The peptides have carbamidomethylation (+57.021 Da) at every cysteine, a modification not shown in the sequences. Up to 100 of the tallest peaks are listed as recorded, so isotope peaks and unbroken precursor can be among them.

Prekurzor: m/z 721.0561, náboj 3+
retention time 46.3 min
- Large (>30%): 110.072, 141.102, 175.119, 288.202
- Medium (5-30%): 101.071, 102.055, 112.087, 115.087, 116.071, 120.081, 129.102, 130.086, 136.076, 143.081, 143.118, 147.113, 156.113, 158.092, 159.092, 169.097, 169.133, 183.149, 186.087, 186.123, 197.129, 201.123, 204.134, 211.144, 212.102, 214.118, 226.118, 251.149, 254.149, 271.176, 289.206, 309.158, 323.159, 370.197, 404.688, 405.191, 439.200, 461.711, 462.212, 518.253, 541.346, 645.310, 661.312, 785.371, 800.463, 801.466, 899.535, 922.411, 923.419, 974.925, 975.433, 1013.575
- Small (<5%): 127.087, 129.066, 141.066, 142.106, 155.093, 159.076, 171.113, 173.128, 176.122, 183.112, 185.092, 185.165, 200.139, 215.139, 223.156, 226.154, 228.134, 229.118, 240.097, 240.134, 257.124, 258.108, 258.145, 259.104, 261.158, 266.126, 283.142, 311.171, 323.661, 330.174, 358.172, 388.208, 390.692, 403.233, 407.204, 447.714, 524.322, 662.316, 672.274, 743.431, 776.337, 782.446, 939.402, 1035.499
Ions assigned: y1 +R at 175.119, y2 +I at 288.202, y5 +PVG at 541.346, y5++ at 271.176, y7 +TT at 743.431, y8 +G at 800.463, y9 +V at 899.535, y10 +N at 1013.575, b2 +HL at 251.149, b3 +H at 388.208, b5 +QE at 645.310, b5++ at 323.159, b6++ +Y at 404.688, b7 +N at 922.411, b7++ at 461.711, b8 +L at 1035.499, b8++ at 518.253, y1-NH3 at 158.092, y5-NH3 at 524.322, y8-H2O at 782.446, b3-H2O at 370.197, a2 at 223.156, int(GT-H2O) at 141.066, int(GI-CO) at 143.118, int(GT) at 159.076, int(PV-CO) at 169.133, int(GI) at 171.113, int(NV-CO) at 186.123, int(PV) at 197.129, int(NL-CO) at 200.139, int(NV) at 214.118, int(NL) at 228.134, int(QE-H2O) at 240.097, int(VGT-H2O) at 240.134, int(PVG) at 254.149, int(QE) at 258.108, int(VGT) at 258.145, int(HQ) at 266.126, imm Q at 101.071, imm E at 102.055, imm H at 110.072, imm R-NH3 at 112.087, imm Y at 136.076, y1 isotope at 176.122, y2 isotope at 289.206, b5++ isotope at 323.661, b6++ isotope at 405.191, b7++ isotope at 462.212, y8 isotope at 801.466, b7 isotope at 923.419
Top candidate: HLHQEYNLLNVGTTPVGIR (0.99)
PTMs: none; Calculated monoisotopic mass: 2160.1440 Da; Precursor error: +1.1 ppm; Matched intensity: 60%; Precursor neutral mass: 2160.146 Da; Order not shown by the fragments: H1-L2, Q4-E5, P15-G17

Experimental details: Protein cleavage by trypsin. Fragmentation mode: HCD.